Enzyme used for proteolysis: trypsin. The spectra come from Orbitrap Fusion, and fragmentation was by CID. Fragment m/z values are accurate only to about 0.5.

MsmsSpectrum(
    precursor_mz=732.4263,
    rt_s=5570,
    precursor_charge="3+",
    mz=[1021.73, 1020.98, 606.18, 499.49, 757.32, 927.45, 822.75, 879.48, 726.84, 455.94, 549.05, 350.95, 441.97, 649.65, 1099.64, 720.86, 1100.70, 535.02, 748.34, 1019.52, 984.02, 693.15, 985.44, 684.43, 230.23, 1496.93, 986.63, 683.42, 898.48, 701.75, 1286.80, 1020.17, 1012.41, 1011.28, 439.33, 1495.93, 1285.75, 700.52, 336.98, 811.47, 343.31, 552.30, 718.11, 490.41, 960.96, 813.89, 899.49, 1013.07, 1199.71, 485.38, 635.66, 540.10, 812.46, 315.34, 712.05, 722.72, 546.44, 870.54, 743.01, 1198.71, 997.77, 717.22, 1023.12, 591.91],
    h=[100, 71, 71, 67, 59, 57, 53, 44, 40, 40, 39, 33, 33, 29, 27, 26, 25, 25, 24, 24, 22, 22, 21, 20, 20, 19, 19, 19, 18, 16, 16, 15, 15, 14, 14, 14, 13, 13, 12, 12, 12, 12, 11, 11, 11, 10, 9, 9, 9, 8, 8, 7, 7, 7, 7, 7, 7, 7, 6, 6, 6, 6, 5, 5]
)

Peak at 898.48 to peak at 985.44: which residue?
Measured gap 86.96 versus residue mass 87.03: a match to serine (S).

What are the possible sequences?
#1 (+229.16)-IK(+229.16)PISVNSSQMIYTR | very strong, 99%

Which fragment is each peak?
439.33 y3
552.30 y4
683.42 y5
811.47 y6
898.48 y7
985.44 y8
1099.64 y9
1198.71 y10
1285.75 y11
927.45 y14 2+
343.31 b1
700.52 b2
350.95 b2 2+
455.94 b4 2+
997.77 b5
499.49 b5 2+
549.05 b6 2+
606.18 b7 2+
649.65 b8 2+
693.15 b9 2+
757.32 b10 2+
822.75 b11 2+
879.48 b12 2+
960.96 b13 2+
1011.28 b14 2+
315.34 a1
1495.93 y13 or b10-NH3
726.84 prec-H2O 3+
812.46 y6 13C
899.49 y7 13C

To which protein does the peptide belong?
40S ribosomal protein S25 (PAPYR_1812, A0ABQ8UUD8), residues 84 to 98.

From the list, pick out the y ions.
y3, y4, y5, y6, y7, y8, y9, y10, y11 and y14.

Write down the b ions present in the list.
b1, b2, b4, b5, b6, b7, b8, b9, b10, b11, b12, b13 and b14.